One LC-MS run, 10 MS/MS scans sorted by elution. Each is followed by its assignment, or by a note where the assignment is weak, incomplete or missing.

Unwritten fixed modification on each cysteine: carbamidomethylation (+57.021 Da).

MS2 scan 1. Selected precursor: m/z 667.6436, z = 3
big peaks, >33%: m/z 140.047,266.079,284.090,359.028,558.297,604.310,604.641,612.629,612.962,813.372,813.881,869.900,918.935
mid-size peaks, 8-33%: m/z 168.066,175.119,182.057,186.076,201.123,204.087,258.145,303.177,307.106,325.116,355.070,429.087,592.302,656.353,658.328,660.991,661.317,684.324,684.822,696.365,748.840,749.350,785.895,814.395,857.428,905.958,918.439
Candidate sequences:
- YPLEEHQRENAAEEQR as its M+2 isotope - probable, 90%
Labelled peaks:
- 612.962: y15+++ isotope
- 612.629: y15+++
- 869.900: y14++
- 813.372: y13++
- 918.935: y15++ isotope
- 661.317: precursor-NH3+++
- 175.119: y1
- 303.177: y2
- 748.840: y12++
- 684.822: b11++ isotope
- 918.439: y15++
- 684.324: b11++

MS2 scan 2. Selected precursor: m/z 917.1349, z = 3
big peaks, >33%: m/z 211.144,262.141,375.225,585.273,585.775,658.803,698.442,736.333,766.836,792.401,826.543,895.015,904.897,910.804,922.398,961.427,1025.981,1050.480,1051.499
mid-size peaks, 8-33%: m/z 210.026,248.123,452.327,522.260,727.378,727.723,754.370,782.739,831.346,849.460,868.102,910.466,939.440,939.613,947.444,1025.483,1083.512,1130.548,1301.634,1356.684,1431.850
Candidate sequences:
- SRYEAEGEKHETDEFLKPIIIDK as its M+2 isotope - confident, 99%
Labelled peaks:
- 1050.480: b9
- 698.442: y6
- 585.775: b10-H2O++ isotope
- 910.804: precursor-NH3+++
- 961.427: b16++
- 262.141: y2
- 585.273: b10-H2O++
- 375.225: y3
- 922.398: b8
- 766.836: b13++
- 1025.981: b17++ isotope
- 904.897: b15++
- 736.333: b6
- 826.543: y7
- 658.803: b11++
- 211.144: internal PI
- 831.346: b14++
- 910.466: precursor-H2O+++
- 849.460: y14++
- 1025.483: b17++
- 939.613: y8
- 452.327: internal LKPI
- 1130.548: b19++

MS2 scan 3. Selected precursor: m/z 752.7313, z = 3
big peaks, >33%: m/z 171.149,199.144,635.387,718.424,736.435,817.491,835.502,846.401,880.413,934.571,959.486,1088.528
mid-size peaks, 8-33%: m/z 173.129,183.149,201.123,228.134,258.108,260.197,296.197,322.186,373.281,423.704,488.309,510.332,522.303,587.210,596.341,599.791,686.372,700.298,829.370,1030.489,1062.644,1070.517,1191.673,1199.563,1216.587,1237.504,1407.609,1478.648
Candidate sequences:
- NSVLDITTDEASPVNPIDLIK as its M+2 isotope - likely, 65%
- NSVLDITTDEASPVN[Deamidated]PIDLIK as its M+1 isotope - unlikely, 10%
- other - unlikely, 25%
Either deamidation, or the instrument picked a heavier isotope.
Labelled peaks for the first candidate:
- 260.197: y2
- 488.309: y4
- 373.281: y3

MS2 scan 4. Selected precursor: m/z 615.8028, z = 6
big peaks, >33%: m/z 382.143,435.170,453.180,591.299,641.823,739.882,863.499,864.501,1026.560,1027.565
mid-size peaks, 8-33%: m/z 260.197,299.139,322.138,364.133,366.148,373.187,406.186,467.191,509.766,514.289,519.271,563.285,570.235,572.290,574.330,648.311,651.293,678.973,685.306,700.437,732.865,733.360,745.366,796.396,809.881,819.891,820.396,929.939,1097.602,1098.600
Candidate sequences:
- TKHENSVFTVMENTLVGYCPVTYTTLNERER as its M+1 isotope - probable, 90%
Labelled peaks:
- 641.823: y10++
- 739.882: y12++
- 591.299: y9++
- 509.766: y8++
- 929.939: y15++
- 820.396: y13++ isotope
- 572.290: b10++
- 809.881: b14++
- 819.891: y13++
- 563.285: b10-H2O++
- 796.396: b7

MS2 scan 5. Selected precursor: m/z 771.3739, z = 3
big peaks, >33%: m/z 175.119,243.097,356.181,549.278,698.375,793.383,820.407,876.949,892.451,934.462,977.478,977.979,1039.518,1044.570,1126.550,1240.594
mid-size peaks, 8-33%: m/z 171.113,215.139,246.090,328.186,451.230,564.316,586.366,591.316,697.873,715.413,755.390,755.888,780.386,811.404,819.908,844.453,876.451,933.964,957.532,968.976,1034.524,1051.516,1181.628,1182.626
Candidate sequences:
- SELSDLEDGGVYSLEEGIQIR as its M+3 isotope - probable, 90%
Labelled peaks:
- 1044.570: y9
- 175.119: y1
- 586.366: y5
- 715.413: y6
- 844.453: y7
- 957.532: y8

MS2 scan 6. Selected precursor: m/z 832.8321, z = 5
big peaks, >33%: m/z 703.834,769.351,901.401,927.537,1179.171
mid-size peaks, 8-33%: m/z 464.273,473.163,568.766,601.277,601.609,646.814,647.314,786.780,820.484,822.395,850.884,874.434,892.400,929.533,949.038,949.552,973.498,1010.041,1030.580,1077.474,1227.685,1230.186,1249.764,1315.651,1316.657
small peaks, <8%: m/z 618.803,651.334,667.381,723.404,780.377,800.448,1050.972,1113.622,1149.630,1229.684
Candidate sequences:
- ARPCTHVAQDVGNMYTPSLYGSLVSLLNSVPASQLAGKR as its M+2 isotope - probable, 90%
Labelled peaks:
- 927.537: y9
- 703.834: b13++
- 769.351: b14++
- 901.401: b16++
- 1179.171: y23++
- 1030.580: y20++
- 949.038: y19++
- 601.609: b16+++ isotope
- 820.484: y16++
- 850.884: b15++
- 822.395: b7
- 601.277: b16+++
- 892.400: b16-H2O++
- 1227.685: y12
- 647.314: b12++ isotope
- 464.273: y9++
- 568.766: b10++
- 646.814: b12++
- 1230.186: y24++ isotope
- 1229.684: y24++
- 1113.622: y11

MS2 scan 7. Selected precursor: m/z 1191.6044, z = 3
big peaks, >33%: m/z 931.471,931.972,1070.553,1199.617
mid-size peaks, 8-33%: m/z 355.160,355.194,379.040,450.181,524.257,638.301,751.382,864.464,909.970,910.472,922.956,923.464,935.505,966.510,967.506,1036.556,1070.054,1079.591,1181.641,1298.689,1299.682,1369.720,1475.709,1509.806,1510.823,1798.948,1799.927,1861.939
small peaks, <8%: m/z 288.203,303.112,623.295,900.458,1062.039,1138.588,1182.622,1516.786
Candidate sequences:
- LDPEKWGVNVQIYSGSPANFAVYTALLNPHDR as its M+1 isotope - likely, 70%
- LDPEKWGVNVQIYSGSPAN[Deamidated]FAVYTALLNPHDR - unlikely, 20%
Labelled peaks for the first candidate:
- 1199.617: y10
- 524.257: y4
- 638.301: y5
- 1036.556: y9
- 1299.682: y11 isotope
- 1369.720: y12
- 1298.689: y11
- 751.382: y6
- 864.464: y7
- 935.505: y8
- 1516.786: y13
- 1138.588: b10

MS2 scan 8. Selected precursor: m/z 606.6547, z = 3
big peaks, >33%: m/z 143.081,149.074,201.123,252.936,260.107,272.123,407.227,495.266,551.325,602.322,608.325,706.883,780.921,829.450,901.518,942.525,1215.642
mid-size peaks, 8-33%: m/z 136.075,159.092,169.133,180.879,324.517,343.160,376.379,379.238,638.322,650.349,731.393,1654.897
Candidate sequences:
- [Carbamyl]-VEAFIAGWGLDEALKR - unlikely, 35%
- other - likely, 65%
Labelled peaks:
- 272.123: b2
- 143.081: b1
- 608.325: y11++
- 1215.642: y11
- 901.518: y8
- 343.160: b3
- 731.393: y6
- 159.092: imm. W

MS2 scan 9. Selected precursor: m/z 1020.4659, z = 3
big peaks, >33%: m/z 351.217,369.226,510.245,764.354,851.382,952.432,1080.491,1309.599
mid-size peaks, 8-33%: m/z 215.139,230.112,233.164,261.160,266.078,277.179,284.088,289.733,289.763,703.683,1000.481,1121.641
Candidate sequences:
- FLQ[Deamidated]PYMYDFLDAMITQQTSPEEAYR as its M+1 isotope - likely, 65%
- FLQPYMYDFLDAMITQQTSPEEAYR as its M+2 isotope - unlikely, 25%
Either deamidation, or the instrument picked a heavier isotope.
Labelled peaks for the first candidate:
- 764.354: y6
- 952.432: y8
- 851.382: y7
- 1309.599: y11
- 1080.491: y9
- 233.164: a2
- 1000.481: y17++
- 230.112: internal TQ
- 261.160: b2
- 215.139: internal IT

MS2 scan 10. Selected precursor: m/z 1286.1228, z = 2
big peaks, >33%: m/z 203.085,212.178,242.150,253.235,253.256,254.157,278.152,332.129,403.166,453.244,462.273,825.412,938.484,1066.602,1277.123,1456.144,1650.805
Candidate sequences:
- AMEAMNEGNLEEAIKLFTDAIMK as its M+2 isotope - probable, 85%
- other - unlikely, 15%
Labelled peaks:
- 278.152: y2
- 462.273: y4
- 403.166: b4
- 825.412: y7
- 1066.602: y9
- 203.085: b2
- 938.484: y8
- 332.129: b3

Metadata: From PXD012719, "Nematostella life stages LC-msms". Sample: Nematostella vectensis. enzyme=trypsin. Precursors were fragmented using HCD; instrument: Q Exactive.